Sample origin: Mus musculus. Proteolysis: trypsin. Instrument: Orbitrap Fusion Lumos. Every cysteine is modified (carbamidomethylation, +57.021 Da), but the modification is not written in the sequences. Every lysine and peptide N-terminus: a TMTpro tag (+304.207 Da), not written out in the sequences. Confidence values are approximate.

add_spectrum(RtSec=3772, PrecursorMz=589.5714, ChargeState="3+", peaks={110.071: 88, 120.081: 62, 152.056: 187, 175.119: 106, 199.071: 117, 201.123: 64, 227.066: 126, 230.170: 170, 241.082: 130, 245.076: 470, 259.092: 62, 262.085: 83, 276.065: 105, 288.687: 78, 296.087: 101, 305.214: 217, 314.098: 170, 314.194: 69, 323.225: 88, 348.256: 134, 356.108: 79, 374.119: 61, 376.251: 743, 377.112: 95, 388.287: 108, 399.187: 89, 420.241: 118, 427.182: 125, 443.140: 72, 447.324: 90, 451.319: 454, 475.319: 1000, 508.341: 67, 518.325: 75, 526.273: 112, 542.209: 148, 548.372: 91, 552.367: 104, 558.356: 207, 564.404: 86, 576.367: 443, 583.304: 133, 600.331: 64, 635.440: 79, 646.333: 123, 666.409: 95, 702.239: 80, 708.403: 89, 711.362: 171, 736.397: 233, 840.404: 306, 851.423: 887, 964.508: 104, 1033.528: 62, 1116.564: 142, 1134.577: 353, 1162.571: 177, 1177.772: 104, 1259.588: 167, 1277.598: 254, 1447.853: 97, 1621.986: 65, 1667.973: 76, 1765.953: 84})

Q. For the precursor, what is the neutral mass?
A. 1765.692 Da, i.e. (m/z − 1.00728) × 3.

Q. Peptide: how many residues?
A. It contains 12 residues.

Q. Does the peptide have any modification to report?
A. Yes, the peptide has phosphorylation on S7.

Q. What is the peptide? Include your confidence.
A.
1. AVTCDIS[Phospho]EDEED, 0.99

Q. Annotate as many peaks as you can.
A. b1 +A (376.251), b2 +V (475.319), b3 +T (576.367), b4 +C (736.397), b5 +D (851.423), b6 +I (964.508), y2-18 (245.076), y3-18 (374.119), b3-18 (558.356), b7-98 (1033.528), b8-98 (1162.571), b9-98 (1277.598), a1 (348.256), a2 (447.324), a3 (548.372), a4 (708.403), int(VT) (201.123), int(EE-18) (241.082), int(EE) (259.092), int(TC) (262.085), int(CD) (276.065), int(TCD) (377.112), cleaved tag (305.214)

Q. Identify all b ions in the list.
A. b1, b2, b3, b4, b5 and b6.